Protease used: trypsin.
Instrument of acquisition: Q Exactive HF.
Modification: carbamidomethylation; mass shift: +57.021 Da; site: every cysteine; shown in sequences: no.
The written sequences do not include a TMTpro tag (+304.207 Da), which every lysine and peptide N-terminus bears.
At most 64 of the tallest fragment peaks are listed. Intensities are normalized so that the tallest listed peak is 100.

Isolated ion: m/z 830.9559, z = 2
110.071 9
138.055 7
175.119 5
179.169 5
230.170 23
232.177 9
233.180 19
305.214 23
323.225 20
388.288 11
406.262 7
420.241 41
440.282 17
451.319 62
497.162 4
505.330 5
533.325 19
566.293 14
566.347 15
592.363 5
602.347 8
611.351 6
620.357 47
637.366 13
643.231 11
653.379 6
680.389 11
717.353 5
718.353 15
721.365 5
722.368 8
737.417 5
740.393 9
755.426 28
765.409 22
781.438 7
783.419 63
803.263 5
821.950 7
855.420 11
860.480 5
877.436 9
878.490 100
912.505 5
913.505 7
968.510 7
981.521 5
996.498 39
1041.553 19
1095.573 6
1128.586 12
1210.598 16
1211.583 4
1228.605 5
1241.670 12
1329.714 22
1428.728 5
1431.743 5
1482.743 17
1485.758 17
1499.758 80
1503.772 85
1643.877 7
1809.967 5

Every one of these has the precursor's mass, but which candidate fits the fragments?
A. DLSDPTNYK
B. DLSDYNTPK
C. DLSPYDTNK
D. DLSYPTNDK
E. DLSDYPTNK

Best fit: D
Matched b and y ion counts: 8 for A, 8 for B, 9 for C, 15 for D and 8 for E.

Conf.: confident
Peak assignments: y1 (451.32); y2 (566.35); y3 (680.39); y4 (781.44); y5 (878.49); y6 (1041.55); y7 (1128.59); y8 (1241.67); b1 (420.24); b2 (533.33); b3 (620.36); b4 (783.42); b6 (981.52); b7 (1095.57); b8 (1210.60); y5-H2O (860.48); b3-H2O (602.35); b4-H2O (765.41); a2 (505.33); a3 (592.36); a4 (755.43); precursor-H2O 2+ (821.95); intact tag (305.21)